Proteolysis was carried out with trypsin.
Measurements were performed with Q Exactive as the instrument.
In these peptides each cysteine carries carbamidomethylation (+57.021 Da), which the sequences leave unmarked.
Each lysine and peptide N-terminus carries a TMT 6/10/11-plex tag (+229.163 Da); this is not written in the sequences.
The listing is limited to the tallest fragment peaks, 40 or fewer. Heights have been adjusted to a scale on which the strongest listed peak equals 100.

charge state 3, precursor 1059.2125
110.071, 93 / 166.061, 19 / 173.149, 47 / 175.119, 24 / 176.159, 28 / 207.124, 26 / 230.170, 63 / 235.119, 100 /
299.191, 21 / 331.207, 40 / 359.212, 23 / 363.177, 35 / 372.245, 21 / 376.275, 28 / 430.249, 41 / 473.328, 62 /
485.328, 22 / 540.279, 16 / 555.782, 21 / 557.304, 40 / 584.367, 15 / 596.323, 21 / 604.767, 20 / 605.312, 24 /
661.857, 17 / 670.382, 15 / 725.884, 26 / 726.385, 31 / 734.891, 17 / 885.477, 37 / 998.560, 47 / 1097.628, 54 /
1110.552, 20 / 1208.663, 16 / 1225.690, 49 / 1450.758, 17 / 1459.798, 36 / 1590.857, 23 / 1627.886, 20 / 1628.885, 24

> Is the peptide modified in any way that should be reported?
Yes, as follows: phosphorylation on S1.

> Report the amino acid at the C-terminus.
Arginine (R)

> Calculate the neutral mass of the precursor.
Computed: 3174.616 Da. Method: (m/z − 1.00728) × 3.

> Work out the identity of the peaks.
235.119 -> int(PH), 110.071 -> imm. H, 230.170 -> tag ion, 1097.628 -> y10, 1225.690 -> y11, 998.560 -> y9, 557.304 -> y5, 331.207 -> y3, 885.477 -> y8, 1459.798 -> y13, 363.177 -> int(PHQ), 726.385 -> b10-H3PO4^2 iso1, 725.884 -> b10-H3PO4^2, 207.124 -> int(PH-CO), 175.119 -> y1, 1628.885 -> y15 iso1, 605.312 -> b8-H3PO4^2, 555.782 -> b7-H3PO4^2, 604.767 -> b7^2, 1110.552 -> b7-H3PO4, 1627.886 -> y15, 661.857 -> b9-H3PO4^2, 1450.758 -> b10-H3PO4, 540.279 -> y5-NH3, 1208.663 -> y11-NH3, 670.382 -> y6

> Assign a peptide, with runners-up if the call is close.
S(ph)PNREWEVLQPAPHQVITNLPEGVR
P(correct): 0.99